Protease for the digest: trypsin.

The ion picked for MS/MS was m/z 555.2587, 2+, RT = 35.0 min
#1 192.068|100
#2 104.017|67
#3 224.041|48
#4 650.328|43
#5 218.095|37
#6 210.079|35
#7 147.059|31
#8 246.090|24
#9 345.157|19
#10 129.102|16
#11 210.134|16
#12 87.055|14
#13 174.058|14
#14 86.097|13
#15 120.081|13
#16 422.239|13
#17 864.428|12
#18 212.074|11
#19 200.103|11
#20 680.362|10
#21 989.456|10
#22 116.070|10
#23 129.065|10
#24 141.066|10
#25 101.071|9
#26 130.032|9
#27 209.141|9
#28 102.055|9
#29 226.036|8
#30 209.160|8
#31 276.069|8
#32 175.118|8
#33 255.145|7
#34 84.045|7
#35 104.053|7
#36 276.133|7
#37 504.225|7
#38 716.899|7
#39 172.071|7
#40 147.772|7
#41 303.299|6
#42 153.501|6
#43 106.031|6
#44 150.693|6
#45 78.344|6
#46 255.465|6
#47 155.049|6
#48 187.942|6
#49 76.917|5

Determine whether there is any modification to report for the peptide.
Yes, it has propionamide on C1.

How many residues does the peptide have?
It contains 9 residues.

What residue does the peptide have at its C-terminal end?
Lysine, symbol K.

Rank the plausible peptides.
C[Propionamide]AVDPMFQK
Certainty: 90%

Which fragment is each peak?
immonium Q-NH3 84.045 | immonium Q 101.071 | immonium M 104.053 | immonium F 120.081 | y1-H2O 129.102 | a1 147.059 | a2 218.095 | b2 246.090 | b3 345.157 | y3 422.239 | int. PMFQ 504.225 | y5 650.328 | y7 864.428

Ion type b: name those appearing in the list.
b2 and b3.

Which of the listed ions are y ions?
y3, y5 and y7.

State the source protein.
Condensin complex subunit 2 (Ncaph, Q8C156), residues 233 to 241.

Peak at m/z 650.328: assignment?
m/z 650.328 corresponds to y5, i.e. the last 5 residues (PMFQK), charge 1+.